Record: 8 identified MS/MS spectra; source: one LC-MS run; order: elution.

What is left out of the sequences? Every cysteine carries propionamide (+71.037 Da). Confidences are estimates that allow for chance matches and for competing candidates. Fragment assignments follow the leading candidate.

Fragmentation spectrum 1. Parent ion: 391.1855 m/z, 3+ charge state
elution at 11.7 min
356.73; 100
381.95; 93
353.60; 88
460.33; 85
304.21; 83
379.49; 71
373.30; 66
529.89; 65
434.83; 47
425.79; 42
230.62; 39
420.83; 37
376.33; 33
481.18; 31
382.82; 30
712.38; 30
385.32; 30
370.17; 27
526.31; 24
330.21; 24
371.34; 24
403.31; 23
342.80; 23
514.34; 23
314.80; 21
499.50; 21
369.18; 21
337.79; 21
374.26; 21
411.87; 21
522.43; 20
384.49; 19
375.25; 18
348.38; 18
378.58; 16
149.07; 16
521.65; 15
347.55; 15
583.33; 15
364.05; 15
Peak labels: 304.21 [y2] | 403.31 [y3] | 460.33 [y4] | 522.43 [y9++] | 526.31 [b4] | 583.33 [b5] | 712.38 [b6] | 356.73 [b6++] | 434.83 [b8++] | 499.50 [b9++] | 314.80 [y6-H2O++] | 376.33 [b7-H2O++]
Top hit: KM[+15.9949]SYGEGVER - 99%

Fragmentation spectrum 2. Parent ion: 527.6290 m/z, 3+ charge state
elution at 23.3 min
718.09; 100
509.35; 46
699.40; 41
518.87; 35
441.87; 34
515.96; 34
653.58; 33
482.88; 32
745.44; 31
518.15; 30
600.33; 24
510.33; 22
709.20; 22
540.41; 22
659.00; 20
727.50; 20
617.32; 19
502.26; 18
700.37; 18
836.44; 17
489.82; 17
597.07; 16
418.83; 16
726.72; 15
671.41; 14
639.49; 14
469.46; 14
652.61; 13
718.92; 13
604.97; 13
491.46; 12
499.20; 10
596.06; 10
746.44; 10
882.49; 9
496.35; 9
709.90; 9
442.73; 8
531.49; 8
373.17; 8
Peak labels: 502.26 [y4] | 617.32 [y5] | 745.44 [y6] | 882.49 [y7] | 441.87 [y7++] | 491.46 [y8++] | 604.97 [y10++] | 373.17 [b3] | 600.33 [b5] | 699.40 [b6] | 836.44 [b7] | 418.83 [b7++] | 482.88 [b8++] | 540.41 [b9++] | 597.07 [b10++] | 653.58 [b11++] | 718.09 [b12++] | 531.49 [b9-H2O++] | 700.37 [b6 isotope] | 746.44 [y6 isotope]
Top hit: RSELNVHKDLLEK - 99%

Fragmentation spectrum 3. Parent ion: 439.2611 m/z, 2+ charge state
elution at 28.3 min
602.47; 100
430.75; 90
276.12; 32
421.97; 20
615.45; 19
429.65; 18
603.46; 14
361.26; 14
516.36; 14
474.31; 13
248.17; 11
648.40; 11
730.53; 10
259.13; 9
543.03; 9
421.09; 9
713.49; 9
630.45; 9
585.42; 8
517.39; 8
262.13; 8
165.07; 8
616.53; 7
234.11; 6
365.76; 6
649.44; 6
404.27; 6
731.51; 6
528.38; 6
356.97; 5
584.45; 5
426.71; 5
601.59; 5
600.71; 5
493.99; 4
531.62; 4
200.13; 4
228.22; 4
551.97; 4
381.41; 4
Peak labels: 361.26 [y3] | 474.31 [y4] | 602.47 [y5] | 730.53 [y6] | 365.76 [y6++] | 276.12 [b2] | 404.27 [b3] | 630.45 [b5] | 584.45 [y5-H2O] | 585.42 [y5-NH3] | 259.13 [b2-NH3] | 248.17 [y2 or a2] | 713.49 [b6-H2O or y6-NH3] | 430.75 [parent-H2O++] | 603.46 [y5 isotope]
Top hit: FQQLLTK - 99%

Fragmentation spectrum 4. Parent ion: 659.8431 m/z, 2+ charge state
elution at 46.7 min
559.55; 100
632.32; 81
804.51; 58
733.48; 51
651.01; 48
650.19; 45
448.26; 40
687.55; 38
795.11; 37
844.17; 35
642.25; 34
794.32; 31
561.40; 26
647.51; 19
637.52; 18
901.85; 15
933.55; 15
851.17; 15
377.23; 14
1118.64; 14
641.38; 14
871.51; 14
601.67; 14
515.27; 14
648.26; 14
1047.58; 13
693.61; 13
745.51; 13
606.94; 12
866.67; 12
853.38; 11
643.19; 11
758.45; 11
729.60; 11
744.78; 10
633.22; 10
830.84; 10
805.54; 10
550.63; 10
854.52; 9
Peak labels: 377.23 [y3] | 448.26 [y4] | 561.40 [y5] | 632.32 [y6] | 733.48 [y7] | 804.51 [y8] | 933.55 [y9] | 1047.58 [y10] | 1118.64 [y11] | 515.27 [b5] | 758.45 [b8] | 871.51 [b9] | 651.01 [parent-H2O++] | 633.22 [y6 isotope] | 805.54 [y8 isotope]
Top hit: LSANEATAIAAMR - 99%

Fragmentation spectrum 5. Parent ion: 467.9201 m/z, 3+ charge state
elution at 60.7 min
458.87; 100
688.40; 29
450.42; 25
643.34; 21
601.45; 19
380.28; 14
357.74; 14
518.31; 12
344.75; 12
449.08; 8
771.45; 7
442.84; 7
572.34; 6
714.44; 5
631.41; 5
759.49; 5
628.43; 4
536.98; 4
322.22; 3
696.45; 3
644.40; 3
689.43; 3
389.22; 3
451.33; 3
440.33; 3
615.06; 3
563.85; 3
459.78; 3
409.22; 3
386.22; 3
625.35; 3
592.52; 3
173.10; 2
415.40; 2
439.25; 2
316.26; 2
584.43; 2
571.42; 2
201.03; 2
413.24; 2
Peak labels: 389.22 [y3] | 518.31 [y4] | 631.41 [y5] | 316.26 [y5++] | 688.40 [y6] | 344.75 [y6++] | 759.49 [y7] | 380.28 [y7++] | 601.45 [y11++] | 572.34 [b5] | 643.34 [b6] | 322.22 [b6++] | 714.44 [b7] | 357.74 [b7++] | 771.45 [b8] | 386.22 [b8++] | 442.84 [b9++] | 563.85 [b11++] | 628.43 [b12++] | 625.35 [b6-H2O] | 173.10 [a2] | 644.40 [b6 isotope] | 689.43 [y6 isotope]
Top hit: SLLEEAAGLEIEK - 99%

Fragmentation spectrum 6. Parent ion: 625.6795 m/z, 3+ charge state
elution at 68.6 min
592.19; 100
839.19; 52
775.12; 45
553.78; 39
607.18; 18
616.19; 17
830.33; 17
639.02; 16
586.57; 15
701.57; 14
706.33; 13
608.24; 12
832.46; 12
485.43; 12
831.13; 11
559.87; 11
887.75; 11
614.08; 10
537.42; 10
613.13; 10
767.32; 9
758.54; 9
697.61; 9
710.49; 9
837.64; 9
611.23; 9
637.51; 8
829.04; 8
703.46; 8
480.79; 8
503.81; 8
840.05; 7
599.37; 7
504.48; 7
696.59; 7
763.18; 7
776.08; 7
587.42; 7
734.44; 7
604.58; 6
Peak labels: 832.46 [y7] | 480.79 [y8++] | 537.42 [y9++] | 637.51 [y11++] | 701.57 [y12++] | 775.12 [y13++] | 839.19 [y14++] | 559.87 [y14+++] | 887.75 [y15++] | 592.19 [y15+++] | 703.46 [y6 or b6]
Top hit: TPQFQTVLKEVQESLK - 99%

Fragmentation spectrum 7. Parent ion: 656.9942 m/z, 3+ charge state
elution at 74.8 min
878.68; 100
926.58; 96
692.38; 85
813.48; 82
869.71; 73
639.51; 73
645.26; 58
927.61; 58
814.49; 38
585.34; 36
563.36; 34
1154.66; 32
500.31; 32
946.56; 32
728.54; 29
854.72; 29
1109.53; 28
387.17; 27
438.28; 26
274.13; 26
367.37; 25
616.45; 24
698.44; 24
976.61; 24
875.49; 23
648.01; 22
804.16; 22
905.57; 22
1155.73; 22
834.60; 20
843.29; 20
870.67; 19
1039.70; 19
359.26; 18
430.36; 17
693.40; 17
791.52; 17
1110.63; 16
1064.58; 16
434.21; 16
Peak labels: 434.21 [y4] | 563.36 [y5] | 692.38 [y6] | 791.52 [y7] | 905.57 [y8] | 976.61 [y9] | 843.29 [y15++] | 878.68 [y16++] | 616.45 [b6] | 1064.58 [b10] | 639.51 [b12++] | 804.16 [b15++] | 854.72 [b16++] | 693.40 [y6 isotope]
Top hit: NVASMITYLANVEEATSR - 99%

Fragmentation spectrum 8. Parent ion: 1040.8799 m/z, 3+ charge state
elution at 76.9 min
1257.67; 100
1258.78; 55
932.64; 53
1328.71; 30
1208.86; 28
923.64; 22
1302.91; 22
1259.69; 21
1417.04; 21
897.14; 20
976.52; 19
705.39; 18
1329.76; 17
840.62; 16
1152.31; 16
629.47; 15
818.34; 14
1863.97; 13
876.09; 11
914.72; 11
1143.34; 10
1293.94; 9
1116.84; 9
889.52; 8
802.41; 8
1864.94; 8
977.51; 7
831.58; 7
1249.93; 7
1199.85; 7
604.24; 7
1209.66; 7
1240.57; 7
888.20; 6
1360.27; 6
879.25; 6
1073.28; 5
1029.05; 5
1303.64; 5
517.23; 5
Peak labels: 517.23 [y4] | 604.24 [y5] | 705.39 [y6] | 818.34 [y7] | 889.52 [y8] | 976.52 [y9] | 1257.67 [y12] | 629.47 [y12++] | 1328.71 [y13] | 840.62 [b15++] | 897.14 [b16++] | 1863.97 [b17] | 932.64 [b17++] | 1073.28 [b20++] | 1116.84 [b21++] | 1152.31 [b22++] | 1208.86 [b23++] | 1302.91 [b25++] | 1360.27 [b26++] | 1417.04 [b27++] | 1240.57 [y12-NH3] | 831.58 [b15-H2O++] | 888.20 [b16-H2O++] | 923.64 [b17-H2O++] | 1143.34 [b22-H2O++] | 1199.85 [b23-H2O++] | 1293.94 [b25-H2O++] | 977.51 [y9 isotope] | 1258.78 [y12 isotope] | 1329.76 [y13 isotope] | 1864.94 [b17 isotope]
Top hit: RIFSSTDLESLLMGELAPLASAITSDINR - 90%

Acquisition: Sample conditions: run type: fraction series; organism: Methanosaeta and Candidatus Velamenicoccus archaeovorus (enrichment culture); material: cells; medium: methanogenic medium with limonene as carbon source; fraction: gel slice 10. Proteins were proteolysed with trypsin. The spectra come from LTQ Orbitrap Velos, and fragmentation was by CID. Low-resolution MS/MS; allow 0.5 m/z on fragment masses.